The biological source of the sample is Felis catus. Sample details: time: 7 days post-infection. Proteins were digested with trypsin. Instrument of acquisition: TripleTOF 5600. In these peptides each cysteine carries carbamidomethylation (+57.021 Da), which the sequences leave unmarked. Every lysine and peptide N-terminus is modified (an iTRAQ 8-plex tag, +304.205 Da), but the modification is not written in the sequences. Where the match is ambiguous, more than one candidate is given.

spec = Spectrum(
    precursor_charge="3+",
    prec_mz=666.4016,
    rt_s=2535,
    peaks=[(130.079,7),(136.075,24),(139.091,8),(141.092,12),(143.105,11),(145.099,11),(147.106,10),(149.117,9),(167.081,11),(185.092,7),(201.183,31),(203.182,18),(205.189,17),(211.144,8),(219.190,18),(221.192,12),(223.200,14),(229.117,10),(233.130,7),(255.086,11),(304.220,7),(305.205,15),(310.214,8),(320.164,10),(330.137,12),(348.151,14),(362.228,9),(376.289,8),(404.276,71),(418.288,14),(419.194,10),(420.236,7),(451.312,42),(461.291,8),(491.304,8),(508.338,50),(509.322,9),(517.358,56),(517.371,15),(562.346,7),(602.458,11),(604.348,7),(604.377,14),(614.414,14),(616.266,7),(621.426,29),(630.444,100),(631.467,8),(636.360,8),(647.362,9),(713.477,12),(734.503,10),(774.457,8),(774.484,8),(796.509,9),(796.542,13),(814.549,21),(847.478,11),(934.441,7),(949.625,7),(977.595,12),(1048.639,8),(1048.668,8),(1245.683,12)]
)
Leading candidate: VLIPSYAAGSIIGK
ID confidence: fairly confident, 90%
Other contenders: none
Modifications: only the fixed ones | Monoisotopic mass: 1996.2182 Da | Bonds covered: 10 of 13 | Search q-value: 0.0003 | Precursor neutral mass: 1996.183 Da | Residues whose order the peaks leave open: P4-S5, A8-S10
Interpreted peaks:
Imm-Y	136.075
PS-H2O internal	167.081
PS internal	185.092
IP internal	211.144
a1	376.289
b1	404.276
PSYA internal	419.194
y1	451.312
y2-NH3	491.304
y2	508.338
b2	517.371
a3	602.458
y3	621.426
b3	630.444
y4	734.503
b5-H2O	796.509
b5	814.549
b6	977.595
b7	1048.639